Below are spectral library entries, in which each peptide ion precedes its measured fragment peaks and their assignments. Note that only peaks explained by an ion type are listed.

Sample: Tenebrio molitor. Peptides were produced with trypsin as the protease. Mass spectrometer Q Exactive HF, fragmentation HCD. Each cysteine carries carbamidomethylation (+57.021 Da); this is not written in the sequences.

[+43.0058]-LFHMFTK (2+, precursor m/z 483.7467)
110.0717 ... 238 = H immonium, 120.0811 ... 1000 = F immonium, 129.1024 ... 545 = a1, 130.0864 ... 178 = y1-NH3, 147.1131 ... 203 = y1
157.0971 ... 122 = b1, 248.1611 ... 89 = y2, 269.1071 ... 76 = internal HM, 285.1347 ... 86 = internal FH, 332.1660 ... 124 = y5++
395.2293 ... 87 = y3, 416.1779 ... 79 = internal FHM, 526.2713 ... 120 = y4, 663.3331 ... 116 = y5, 810.3947 ... 71 = y6
Confidence: 0.90